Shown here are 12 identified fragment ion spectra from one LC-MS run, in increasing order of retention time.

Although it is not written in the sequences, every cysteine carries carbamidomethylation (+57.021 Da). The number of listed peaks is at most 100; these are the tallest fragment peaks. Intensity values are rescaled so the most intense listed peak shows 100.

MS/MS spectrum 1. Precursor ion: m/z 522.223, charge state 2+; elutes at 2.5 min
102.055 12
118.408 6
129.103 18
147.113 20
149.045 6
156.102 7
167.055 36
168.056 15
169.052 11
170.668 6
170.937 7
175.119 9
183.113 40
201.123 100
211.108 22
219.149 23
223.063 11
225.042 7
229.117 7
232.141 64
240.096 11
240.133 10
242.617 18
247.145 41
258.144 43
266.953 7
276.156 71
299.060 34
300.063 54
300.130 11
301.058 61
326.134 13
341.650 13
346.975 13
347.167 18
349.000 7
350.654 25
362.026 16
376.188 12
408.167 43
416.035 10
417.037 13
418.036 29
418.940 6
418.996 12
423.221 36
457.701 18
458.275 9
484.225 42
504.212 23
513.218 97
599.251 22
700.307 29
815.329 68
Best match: EVDTDHDGR
Match probability: 99%
Order taken from the database: none
Peak annotations: 201.12 = a2, 513.22 = p-H2O 2+, 815.33 = y7, 232.14 = y2, 408.17 = y7 2+, 484.23 = y4, 700.31 = y6, 350.65 = y6 2+, 599.25 = y5, 211.11 = b2-H2O, 242.62 = y4 2+, 457.70 = y8 2+, 347.17 = y3, 326.13 = b3-H2O, 341.65 = y6-H2O 2+, 102.06 = a1, 300.13 = y5 2+, 175.12 = y1, 229.12 = b2

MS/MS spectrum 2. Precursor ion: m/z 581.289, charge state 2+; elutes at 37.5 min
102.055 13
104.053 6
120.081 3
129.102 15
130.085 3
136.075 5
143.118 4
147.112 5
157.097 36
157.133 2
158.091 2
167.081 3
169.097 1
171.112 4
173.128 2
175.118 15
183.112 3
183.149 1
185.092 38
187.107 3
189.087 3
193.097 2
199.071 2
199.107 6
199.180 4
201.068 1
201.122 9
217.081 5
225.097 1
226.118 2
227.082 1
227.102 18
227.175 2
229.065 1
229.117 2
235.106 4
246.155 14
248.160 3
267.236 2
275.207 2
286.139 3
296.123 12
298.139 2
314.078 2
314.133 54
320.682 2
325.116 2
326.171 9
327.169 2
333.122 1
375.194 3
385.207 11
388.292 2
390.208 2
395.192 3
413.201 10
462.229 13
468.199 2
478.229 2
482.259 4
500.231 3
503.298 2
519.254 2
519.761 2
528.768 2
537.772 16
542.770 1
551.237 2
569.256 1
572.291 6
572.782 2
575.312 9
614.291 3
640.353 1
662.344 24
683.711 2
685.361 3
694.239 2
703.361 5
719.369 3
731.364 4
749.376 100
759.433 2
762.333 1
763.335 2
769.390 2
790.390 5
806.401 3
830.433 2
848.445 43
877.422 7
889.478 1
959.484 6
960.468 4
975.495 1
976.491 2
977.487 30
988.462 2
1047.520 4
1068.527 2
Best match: SPEVSSLSEAR
Match probability: 99%
Protein's organism: Marchantia polymorpha | Order taken from the database: none
Peak annotations: 749.38 = y7, 314.13 = b3, 848.45 = y8, 185.09 = b2, 157.10 = a2, 977.49 = y9, 662.34 = y6, 227.10 = PE internal, 537.77 = y10 2+, 175.12 = y1, 246.16 = y2, 102.06 = immonium E, 462.23 = y4, 296.12 = b3-H2O, 385.21 = a4, 413.20 = b4, 201.12 = SL internal, 575.31 = y5, 326.17 = PEV internal, 959.48 = y9-H2O, 199.11 = PE-CO internal, 217.08 = SE internal, 731.36 = y7-H2O, 960.47 = y9-NH3, 375.19 = y3, 395.19 = b4-H2O, 183.11 = SL-H2O internal, 286.14 = a3, 189.09 = SE-CO internal, 500.23 = b5, 187.11 = VS internal, 167.08 = b2-H2O, 199.07 = SE-H2O internal, 229.12 = EV internal, 528.77 = y10-H2O 2+, 158.09 = y1-NH3, 173.13 = SL-CO internal, 830.43 = y8-H2O, 569.26 = b6-H2O, 169.10 = VS-H2O internal

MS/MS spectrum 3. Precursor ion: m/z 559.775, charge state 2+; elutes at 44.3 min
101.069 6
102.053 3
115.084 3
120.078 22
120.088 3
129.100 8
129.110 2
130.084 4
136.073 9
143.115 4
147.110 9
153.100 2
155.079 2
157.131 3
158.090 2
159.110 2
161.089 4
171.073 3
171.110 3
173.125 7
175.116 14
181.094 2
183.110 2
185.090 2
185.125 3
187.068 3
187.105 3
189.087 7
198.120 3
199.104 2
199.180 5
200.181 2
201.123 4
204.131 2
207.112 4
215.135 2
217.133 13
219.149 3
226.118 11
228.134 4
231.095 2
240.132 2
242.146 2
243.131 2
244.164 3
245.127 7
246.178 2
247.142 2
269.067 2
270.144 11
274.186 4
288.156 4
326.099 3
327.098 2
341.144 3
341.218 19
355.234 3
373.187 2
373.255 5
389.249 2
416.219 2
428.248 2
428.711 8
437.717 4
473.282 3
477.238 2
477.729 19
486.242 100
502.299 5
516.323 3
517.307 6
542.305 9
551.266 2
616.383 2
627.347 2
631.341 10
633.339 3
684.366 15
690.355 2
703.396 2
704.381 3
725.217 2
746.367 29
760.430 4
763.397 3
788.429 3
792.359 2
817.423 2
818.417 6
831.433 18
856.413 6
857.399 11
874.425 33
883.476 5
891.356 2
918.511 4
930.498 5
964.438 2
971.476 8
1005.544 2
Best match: FPQDEEVVR
Match probability: 99%
Order taken from the database: none
Peak annotations: 486.24 = y8 2+, 874.43 = y7, 746.37 = y6, 120.08 = immonium F, 477.73 = y8-NH3 2+, 175.12 = y1, 217.13 = a2, 226.12 = PQ internal, 857.40 = y7-NH3, 631.34 = y5, 971.48 = y8, 428.71 = y7-H2O 2+, 245.13 = b2, 856.41 = y7-H2O, 502.30 = y4, 373.26 = y3, 274.19 = y2, 437.72 = y7 2+, 341.14 = PQD internal, 477.24 = y8-H2O 2+, 551.27 = p-NH3 2+, 373.19 = b3, 158.09 = y1-NH3

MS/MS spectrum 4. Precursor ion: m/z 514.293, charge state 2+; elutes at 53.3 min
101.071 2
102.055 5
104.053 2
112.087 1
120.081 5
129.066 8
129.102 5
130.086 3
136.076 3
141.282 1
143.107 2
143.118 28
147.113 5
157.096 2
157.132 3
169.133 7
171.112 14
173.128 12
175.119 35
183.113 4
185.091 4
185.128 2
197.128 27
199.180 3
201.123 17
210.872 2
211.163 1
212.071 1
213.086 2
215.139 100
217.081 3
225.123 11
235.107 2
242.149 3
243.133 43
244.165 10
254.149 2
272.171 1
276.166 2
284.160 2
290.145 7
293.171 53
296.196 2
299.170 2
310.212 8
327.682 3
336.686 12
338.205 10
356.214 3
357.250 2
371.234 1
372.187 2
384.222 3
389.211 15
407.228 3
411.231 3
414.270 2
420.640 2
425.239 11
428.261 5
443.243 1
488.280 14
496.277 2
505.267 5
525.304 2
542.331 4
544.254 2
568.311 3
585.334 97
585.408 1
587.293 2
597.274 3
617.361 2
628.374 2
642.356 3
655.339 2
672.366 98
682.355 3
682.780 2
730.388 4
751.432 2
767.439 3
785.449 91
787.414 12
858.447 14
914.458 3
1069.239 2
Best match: EIISPVVDR
Match probability: 99%
Protein's organism: Marchantia polymorpha | Order taken from the database: E1-I2
Peak annotations: 215.14 = a2, 672.37 = y6, 585.33 = y5, 785.45 = y7, 293.17 = y5 2+, 243.13 = b2, 175.12 = y1, 197.13 = PV internal, 201.12 = IS internal, 389.21 = y3, 488.28 = y4, 173.13 = IS-CO internal, 336.69 = y6 2+, 225.12 = b2-H2O, 425.24 = b4-H2O, 338.21 = b3-H2O, 169.13 = PV-CO internal, 290.15 = y2, 102.06 = a1, 183.11 = IS-H2O internal, 185.09 = SP internal, 356.21 = b3, 568.31 = y5-NH3, 327.68 = y6-H2O 2+, 767.44 = y7-H2O, 384.22 = y7-H2O 2+, 157.10 = SP-CO internal, 284.16 = SPV internal, 372.19 = y3-NH3, 655.34 = y6-NH3, 296.20 = PVV internal, 112.09 = immonium R-NH3

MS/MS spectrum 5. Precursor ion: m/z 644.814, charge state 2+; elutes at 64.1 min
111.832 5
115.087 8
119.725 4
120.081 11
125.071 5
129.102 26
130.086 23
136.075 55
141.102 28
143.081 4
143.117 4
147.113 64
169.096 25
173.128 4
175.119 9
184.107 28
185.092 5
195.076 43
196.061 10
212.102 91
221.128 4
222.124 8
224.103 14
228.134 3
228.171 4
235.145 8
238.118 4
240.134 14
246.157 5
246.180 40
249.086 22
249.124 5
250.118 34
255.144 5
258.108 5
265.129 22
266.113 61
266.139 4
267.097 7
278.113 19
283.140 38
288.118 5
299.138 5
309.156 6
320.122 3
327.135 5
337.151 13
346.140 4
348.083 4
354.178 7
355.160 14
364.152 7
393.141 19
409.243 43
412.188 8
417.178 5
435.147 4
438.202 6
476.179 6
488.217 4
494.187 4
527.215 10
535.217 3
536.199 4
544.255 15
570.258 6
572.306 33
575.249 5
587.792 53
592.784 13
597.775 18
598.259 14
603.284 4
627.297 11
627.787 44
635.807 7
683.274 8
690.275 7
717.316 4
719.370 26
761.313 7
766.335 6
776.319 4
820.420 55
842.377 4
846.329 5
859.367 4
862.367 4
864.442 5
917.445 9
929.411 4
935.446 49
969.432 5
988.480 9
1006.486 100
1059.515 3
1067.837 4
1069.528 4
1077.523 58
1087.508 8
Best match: NPAADTFYYVK
Match probability: 99%
Order taken from the database: none
Peak annotations: 1006.49 = y8, 212.10 = b2, 147.11 = y1, 266.11 = b3-NH3, 1077.52 = y9, 136.08 = immonium Y, 820.42 = y6, 587.79 = y10 2+, 935.45 = y7, 409.24 = y3, 195.08 = b2-NH3, 246.18 = y2, 283.14 = b3, 572.31 = y4, 184.11 = a2, 141.10 = PA-CO internal, 129.10 = y1-H2O, 719.37 = y5, 169.10 = PA internal, 130.09 = y1-NH3, 265.13 = b3-H2O, 355.16 = PAAD internal, 240.13 = PAA internal, 337.15 = b4-NH3, 120.08 = immonium F, 527.22 = DTFY internal, 917.45 = y7-H2O, 988.48 = y8-H2O, 412.19 = TFY internal, 115.09 = AA-CO internal, 364.15 = DTF internal, 354.18 = b4, 635.81 = p-H2O 2+, 255.14 = a3, 327.14 = YY internal, 249.12 = TF internal, 288.12 = ADT internal, 299.14 = YY-CO internal, 575.25 = TFYY internal, 258.11 = AAD internal, 717.32 = b7, 862.37 = b8-H2O, 228.17 = y2-H2O, 346.14 = DTF-H2O internal, 143.08 = AA internal, 221.13 = TF-CO internal, 1059.52 = y9-H2O

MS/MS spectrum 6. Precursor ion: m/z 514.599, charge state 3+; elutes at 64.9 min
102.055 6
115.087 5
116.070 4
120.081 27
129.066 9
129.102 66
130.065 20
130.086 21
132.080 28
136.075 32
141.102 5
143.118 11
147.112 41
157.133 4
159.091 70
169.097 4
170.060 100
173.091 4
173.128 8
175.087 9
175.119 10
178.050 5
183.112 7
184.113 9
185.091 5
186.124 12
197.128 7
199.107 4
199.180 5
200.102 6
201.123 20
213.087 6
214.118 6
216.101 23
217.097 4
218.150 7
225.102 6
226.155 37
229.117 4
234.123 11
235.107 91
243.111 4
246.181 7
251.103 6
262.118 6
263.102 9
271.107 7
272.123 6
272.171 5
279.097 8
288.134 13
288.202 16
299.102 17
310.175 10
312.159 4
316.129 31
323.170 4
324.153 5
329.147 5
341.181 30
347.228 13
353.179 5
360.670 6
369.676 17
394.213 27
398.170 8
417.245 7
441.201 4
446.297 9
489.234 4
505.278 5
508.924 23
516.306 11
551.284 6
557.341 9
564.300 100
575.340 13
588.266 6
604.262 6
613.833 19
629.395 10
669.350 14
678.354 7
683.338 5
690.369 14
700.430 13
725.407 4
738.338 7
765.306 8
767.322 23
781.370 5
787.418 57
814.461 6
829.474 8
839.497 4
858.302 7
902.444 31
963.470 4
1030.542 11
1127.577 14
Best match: WEVPKDPDEVTVK
Match probability: 99%
Protein's organism: Marchantia polymorpha | Order taken from the database: none
Peak annotations: 564.30 = y10 2+, 159.09 = immonium W, 129.10 = y1-H2O, 787.42 = y7, 147.11 = y1, 316.13 = b2, 902.44 = y8, 341.18 = PKD internal, 394.21 = y7 2+, 508.92 = p-NH3 3+, 130.09 = y1-NH3, 613.83 = y11 2+, 369.68 = b6-NH3 2+, 669.35 = y12-H2O 2+, 690.37 = y6, 288.13 = a2, 347.23 = y3, 575.34 = y5, 1030.54 = y9, 446.30 = y4, 738.34 = b6-NH3, 246.18 = y2, 678.35 = y12 2+, 102.06 = immonium E, 441.20 = PDEV internal, 312.16 = b5-NH3 2+

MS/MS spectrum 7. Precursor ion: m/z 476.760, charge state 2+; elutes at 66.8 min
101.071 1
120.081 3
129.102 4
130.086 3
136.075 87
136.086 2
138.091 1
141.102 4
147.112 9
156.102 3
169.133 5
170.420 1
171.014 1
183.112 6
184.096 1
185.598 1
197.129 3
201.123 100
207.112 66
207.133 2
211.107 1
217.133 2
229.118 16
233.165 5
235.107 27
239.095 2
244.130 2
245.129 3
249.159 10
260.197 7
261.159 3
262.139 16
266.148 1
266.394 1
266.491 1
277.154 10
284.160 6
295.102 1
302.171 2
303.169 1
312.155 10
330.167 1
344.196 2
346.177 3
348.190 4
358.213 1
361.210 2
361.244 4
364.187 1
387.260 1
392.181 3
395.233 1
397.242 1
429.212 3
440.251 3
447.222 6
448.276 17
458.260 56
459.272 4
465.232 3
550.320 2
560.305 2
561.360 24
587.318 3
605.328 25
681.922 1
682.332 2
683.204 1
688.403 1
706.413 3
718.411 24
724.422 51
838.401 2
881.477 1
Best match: AYLFPVDK
Match probability: 99%
Order taken from the database: none
Peak annotations: 136.08 = immonium Y, 207.11 = a2, 458.26 = y4, 235.11 = b2, 605.33 = y5, 718.41 = y6, 262.14 = y2, 249.16 = YL-CO internal, 277.15 = YL internal, 312.16 = PVD internal, 147.11 = y1, 169.13 = PV-CO internal, 233.17 = LF-CO internal, 129.10 = y1-H2O, 348.19 = b3, 120.08 = immonium F, 130.09 = y1-NH3, 261.16 = LF internal, 440.25 = y4-H2O, 245.13 = FP internal, 587.32 = y5-H2O, 197.13 = PV internal, 244.13 = y2-H2O, 217.13 = FP-CO internal, 361.21 = y3, 344.20 = FPV internal, 303.17 = y5 2+, 881.48 = y7, 358.21 = LFP internal

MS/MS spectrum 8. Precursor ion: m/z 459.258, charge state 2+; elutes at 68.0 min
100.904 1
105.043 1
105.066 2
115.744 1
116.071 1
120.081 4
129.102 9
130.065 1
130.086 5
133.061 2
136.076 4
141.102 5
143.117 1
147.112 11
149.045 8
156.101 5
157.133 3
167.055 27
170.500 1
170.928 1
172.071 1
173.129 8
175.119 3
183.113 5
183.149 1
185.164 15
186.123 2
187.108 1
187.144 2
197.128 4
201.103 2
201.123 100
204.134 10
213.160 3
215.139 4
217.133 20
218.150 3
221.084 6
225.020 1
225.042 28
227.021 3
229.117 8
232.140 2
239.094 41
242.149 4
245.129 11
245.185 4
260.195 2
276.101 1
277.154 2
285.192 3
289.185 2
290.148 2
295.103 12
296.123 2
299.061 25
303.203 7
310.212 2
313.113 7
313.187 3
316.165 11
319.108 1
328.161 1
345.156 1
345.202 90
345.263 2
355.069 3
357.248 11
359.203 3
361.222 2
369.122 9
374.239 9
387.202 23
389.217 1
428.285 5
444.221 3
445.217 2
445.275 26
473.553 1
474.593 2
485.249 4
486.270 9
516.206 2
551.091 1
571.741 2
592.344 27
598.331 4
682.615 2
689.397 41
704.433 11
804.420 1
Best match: DIPFAAVGK
Match probability: 99%
Order taken from the database: D1-I2
Peak annotations: 201.12 = a2, 345.20 = y7 2+, 689.40 = y7, 592.34 = y6, 445.28 = y5, 387.20 = PFAA internal, 217.13 = PF-CO internal, 245.13 = PF internal, 147.11 = y1, 316.17 = PFA internal, 204.13 = y2, 486.27 = PFAAV internal, 129.10 = y1-H2O, 374.24 = y4, 229.12 = b2, 303.20 = y3, 130.09 = y1-NH3, 242.15 = AAV internal, 120.08 = immonium F, 285.19 = y3-H2O, 290.15 = FAA internal, 186.12 = y2-H2O, 389.22 = FAAV internal, 187.11 = y2-NH3

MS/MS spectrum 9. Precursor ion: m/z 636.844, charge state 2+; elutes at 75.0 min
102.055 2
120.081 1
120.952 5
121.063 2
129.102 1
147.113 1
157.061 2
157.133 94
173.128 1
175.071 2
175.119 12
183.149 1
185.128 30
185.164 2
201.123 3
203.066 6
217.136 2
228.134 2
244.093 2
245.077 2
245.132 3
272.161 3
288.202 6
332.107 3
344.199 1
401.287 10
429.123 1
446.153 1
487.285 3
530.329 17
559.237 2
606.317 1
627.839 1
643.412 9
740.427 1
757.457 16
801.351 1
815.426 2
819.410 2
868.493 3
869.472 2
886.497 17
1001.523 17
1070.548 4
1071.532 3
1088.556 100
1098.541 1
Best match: AISDENLELLR
Match probability: 99%
Protein's organism: Marchantia polymorpha | Order taken from the database: A1-I2
Peak annotations: 1088.56 = y9, 157.13 = a2, 185.13 = b2, 530.33 = y4, 886.50 = y7, 1001.52 = y8, 757.46 = y6, 175.12 = y1, 401.29 = y3, 643.41 = y5, 203.07 = SD internal, 288.20 = y2, 1070.55 = y9-H2O, 1071.53 = y9-NH3, 272.16 = b3, 868.49 = y7-H2O, 201.12 = IS internal, 332.11 = SDE internal, 175.07 = SD-CO internal, 245.08 = DE internal, 869.47 = y7-NH3, 102.06 = immonium E, 244.09 = EN internal, 228.13 = NL internal, 173.13 = IS-CO internal, 627.84 = p-H2O 2+, 446.15 = SDEN internal, 740.43 = y6-NH3

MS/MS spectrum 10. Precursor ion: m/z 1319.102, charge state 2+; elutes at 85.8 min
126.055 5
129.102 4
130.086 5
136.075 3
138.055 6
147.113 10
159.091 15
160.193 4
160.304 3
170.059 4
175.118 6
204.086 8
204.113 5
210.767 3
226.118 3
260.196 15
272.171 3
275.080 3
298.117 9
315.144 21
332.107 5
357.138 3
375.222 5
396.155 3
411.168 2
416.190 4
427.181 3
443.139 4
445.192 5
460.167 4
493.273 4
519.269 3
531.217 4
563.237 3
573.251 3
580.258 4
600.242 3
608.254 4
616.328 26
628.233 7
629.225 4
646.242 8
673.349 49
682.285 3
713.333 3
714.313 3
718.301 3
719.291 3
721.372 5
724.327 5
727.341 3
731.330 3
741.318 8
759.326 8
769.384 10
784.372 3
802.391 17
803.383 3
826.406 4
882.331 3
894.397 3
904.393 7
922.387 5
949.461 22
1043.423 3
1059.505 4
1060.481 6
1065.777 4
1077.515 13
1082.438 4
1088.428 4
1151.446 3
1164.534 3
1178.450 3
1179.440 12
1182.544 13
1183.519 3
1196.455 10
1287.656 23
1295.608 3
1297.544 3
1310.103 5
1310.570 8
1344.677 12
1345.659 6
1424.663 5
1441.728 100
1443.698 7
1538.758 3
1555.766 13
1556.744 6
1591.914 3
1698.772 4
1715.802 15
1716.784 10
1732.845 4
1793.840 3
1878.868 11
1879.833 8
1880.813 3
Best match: WQTDDLYCNPGPIQFEGPGSDIK
Match probability: 99%
Protein's organism: Marchantia polymorpha | Order taken from the database: W1-Q2, P12-I13, G19-S20
Peak annotations: 1441.73 = y14, 673.35 = y7, 616.33 = y6, 1287.66 = y12, 949.46 = y9, 315.14 = b2, 802.39 = y8, 1715.80 = y16, 159.09 = immonium W, 260.20 = y2, 1077.52 = y10, 1555.77 = y15, 1344.68 = y13, 1179.44 = b9-NH3, 1878.87 = y17, 1196.46 = b9, 147.11 = y1, 769.38 = y15-H2O 2+, 298.12 = b2-NH3, 741.32 = b6-H2O, 1310.57 = p-NH3 2+, 759.33 = b6, 646.24 = b5, 628.23 = b5-H2O, 1060.48 = y10-NH3, 922.39 = b7, 130.09 = y1-NH3, 332.11 = TDD internal, 1310.10 = p-H2O 2+, 445.19 = TDDL internal, 375.22 = y3, 721.37 = y14 2+, 531.22 = b4, 1059.51 = y10-H2O, 129.10 = y1-H2O, 416.19 = b3, 460.17 = QTDD internal, 629.23 = b5-NH3, 1698.77 = y16-NH3, 493.27 = PGPIQ internal, 731.33 = a6, 357.14 = PGSD internal, 894.40 = a7, 1178.45 = b9-H2O, 519.27 = y5, 1538.76 = y15-NH3, 275.08 = CN internal, 136.08 = immonium Y, 784.37 = y8-H2O

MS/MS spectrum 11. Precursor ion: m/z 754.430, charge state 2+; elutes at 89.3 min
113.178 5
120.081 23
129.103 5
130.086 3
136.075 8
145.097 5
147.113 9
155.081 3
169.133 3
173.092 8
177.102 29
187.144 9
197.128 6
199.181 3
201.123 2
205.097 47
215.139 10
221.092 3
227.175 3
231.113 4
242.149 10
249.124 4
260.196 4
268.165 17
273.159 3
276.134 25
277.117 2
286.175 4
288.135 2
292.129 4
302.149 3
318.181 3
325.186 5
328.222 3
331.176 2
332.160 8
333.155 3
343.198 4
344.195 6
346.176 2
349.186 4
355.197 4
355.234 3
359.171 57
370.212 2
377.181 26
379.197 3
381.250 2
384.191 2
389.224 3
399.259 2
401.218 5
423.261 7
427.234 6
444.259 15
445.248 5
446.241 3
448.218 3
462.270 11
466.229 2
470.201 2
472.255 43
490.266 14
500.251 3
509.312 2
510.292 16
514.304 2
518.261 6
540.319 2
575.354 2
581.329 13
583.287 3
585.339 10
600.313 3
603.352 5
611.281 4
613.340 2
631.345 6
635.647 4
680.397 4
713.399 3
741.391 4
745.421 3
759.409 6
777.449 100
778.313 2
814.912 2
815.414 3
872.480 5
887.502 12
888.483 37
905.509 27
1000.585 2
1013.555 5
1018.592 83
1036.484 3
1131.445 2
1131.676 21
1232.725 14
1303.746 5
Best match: GFATIIQPVASYLK
Match probability: 99%
Order taken from the database: G1-F2
Peak annotations: 777.45 = y7, 1018.59 = y9, 359.17 = b4-H2O, 205.10 = b2, 472.26 = b5-H2O, 888.48 = y8-NH3, 177.10 = a2, 905.51 = y8, 377.18 = b4, 276.13 = b3, 120.08 = immonium F, 1131.68 = y10, 268.17 = PVA internal, 510.29 = y4, 490.27 = b5, 1232.73 = y11, 581.33 = y5, 887.50 = y8-H2O, 462.27 = a5, 585.34 = b6-H2O, 215.14 = TI internal, 242.15 = IQ internal, 147.11 = y1, 187.14 = TI-CO internal, 173.09 = AT internal, 136.08 = immonium Y, 423.26 = y3, 197.13 = PV internal, 631.35 = PVASYL internal, 518.26 = PVASY internal, 603.35 = b6, 325.19 = QPV internal, 145.10 = AT-CO internal, 129.10 = y1-H2O, 680.40 = y6, 286.18 = ATI internal, 349.19 = a4, 260.20 = y2, 355.20 = PVAS internal, 389.22 = y7 2+, 130.09 = y1-NH3, 199.18 = II-CO internal, 227.18 = II internal, 355.23 = IIQ internal, 328.22 = TII internal, 155.08 = AT-H2O internal, 169.13 = PV-CO internal, 713.40 = b7-H2O, 745.42 = p-H2O 2+, 575.35 = a6, 399.26 = ATII internal, 1000.59 = y9-H2O

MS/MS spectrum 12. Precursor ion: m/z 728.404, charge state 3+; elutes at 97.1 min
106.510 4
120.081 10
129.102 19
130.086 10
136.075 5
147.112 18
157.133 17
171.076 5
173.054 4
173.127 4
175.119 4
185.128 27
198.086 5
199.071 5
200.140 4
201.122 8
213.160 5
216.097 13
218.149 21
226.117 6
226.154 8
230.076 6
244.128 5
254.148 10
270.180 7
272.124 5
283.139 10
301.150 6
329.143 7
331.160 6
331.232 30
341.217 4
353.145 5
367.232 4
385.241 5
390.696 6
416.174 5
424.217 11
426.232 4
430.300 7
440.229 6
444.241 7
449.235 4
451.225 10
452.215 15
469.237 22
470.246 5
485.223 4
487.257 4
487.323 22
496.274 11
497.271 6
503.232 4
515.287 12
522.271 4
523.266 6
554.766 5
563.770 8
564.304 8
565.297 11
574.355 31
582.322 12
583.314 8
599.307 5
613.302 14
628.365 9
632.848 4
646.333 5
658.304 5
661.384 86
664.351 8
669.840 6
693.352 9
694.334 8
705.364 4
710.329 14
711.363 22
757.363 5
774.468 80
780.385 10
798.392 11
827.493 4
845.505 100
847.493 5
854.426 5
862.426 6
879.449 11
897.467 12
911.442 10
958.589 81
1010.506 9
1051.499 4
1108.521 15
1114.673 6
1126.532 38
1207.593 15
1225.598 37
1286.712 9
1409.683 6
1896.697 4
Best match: QSPGVLESVGDGVIALSSGVLAK
Match probability: 99%
Protein's organism: Marchantia polymorpha | Order taken from the database: Q1-S2, P3-V5, G10-D11
Peak annotations: 845.51 = y9, 661.38 = y7, 958.59 = y10, 774.47 = y8, 1126.53 = b12, 1225.60 = b13, 574.36 = y6, 331.23 = y3, 185.13 = IA internal, 469.24 = b5, 487.32 = y5, 711.36 = b7, 218.15 = y2, 129.10 = y1-H2O, 147.11 = y1, 157.13 = IA-CO internal, 452.22 = b5-NH3, 1108.52 = b12-H2O, 1207.59 = b13-H2O, 216.10 = b2, 582.32 = b6, 897.47 = b9, 798.39 = b8, 879.45 = b9-H2O, 496.27 = PGVLE internal, 565.30 = b6-NH3, 780.39 = b8-H2O, 451.23 = b5-H2O, 254.15 = PGV internal, 130.09 = y1-NH3, 693.35 = b7-H2O, 694.33 = b7-NH3, 201.12 = y2-NH3, 270.18 = GVL internal, 329.14 = VGDG internal, 430.30 = y4, 226.12 = SVG-H2O internal, 230.08 = GDG internal, 331.16 = SSGV internal, 1114.67 = y12, 198.09 = b2-H2O, 385.24 = IALS internal, 272.12 = VGD internal, 213.16 = VL internal, 353.15 = b4-NH3, 199.07 = b2-NH3, 244.13 = SVG internal, 200.14 = y2-H2O, 341.22 = GVIA internal, 173.05 = GD internal, 367.23 = PGVL internal, 827.49 = y9-H2O, 1051.50 = b11-H2O

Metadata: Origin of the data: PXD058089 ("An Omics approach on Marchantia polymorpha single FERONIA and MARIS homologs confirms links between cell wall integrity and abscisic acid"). organism=Marchantia polymorpha. Sample details: run type: fraction series; material: thallus with rhizoids; pooled conditions: Tak-1, Tak-2, Mpfer-1, Mpmri-1; extract: strong cation exchange fractionation; fraction: SCX fraction 5. The digestion used trypsin. Instrument used: Q Exactive Plus. Fragmentation used: HCD.